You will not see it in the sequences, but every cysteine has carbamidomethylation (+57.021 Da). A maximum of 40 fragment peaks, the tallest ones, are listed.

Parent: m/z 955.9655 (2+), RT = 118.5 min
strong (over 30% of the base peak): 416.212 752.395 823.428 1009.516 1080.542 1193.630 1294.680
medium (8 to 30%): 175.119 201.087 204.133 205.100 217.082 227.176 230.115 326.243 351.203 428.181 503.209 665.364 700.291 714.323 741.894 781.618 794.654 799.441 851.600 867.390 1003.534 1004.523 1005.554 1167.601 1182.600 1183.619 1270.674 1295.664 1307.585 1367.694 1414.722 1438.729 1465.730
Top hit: TDTQGNTIAWASGGTVGFK
ID confidence: 0.99
Other candidates: -
Modifications: none | Molecular formula: C83H127N23O29 | Calculated monoisotopic mass: 1909.9170 Da | Precursor mass error: -0.3 ppm | Source protein: Small ribosomal subunit protein uS11 (rpsK, O66485) | Protein positions: 31-49 | Peptide ends: one end was not made by the enzyme | Order not shown by the fragments: T1-D2, T3-Q4, G13-V16, G17-K19
Assignments: [(217.082, "b2"), (230.115, "internal TQ"), (351.203, "y3"), (428.181, "b4-18"), (503.209, "b5"), (665.364, "y7"), (700.291, "b7-18"), (752.395, "y8"), (823.428, "y9"), (1009.516, "y10"), (1080.542, "y11"), (1193.630, "y12"), (1294.680, "y13"), (1465.730, "y15")]

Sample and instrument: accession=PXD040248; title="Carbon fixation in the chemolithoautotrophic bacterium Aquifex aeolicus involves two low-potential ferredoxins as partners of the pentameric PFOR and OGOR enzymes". The sample originates from Aquifex aeolicus. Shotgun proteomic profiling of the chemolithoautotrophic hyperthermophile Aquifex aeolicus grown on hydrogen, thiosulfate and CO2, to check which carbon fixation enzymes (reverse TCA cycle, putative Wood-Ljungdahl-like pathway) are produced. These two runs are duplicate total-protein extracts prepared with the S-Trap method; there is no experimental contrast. Sample details: strain: VF5; material: cells; medium: SME mineral medium with thiosulfate under H2/CO2; time: late exponential phase; extract: total protein extract (5% SDS), S-Trap digestion. The peptides result from digestion with trypsin. Fragmentation: HCD; instrument: Q Exactive.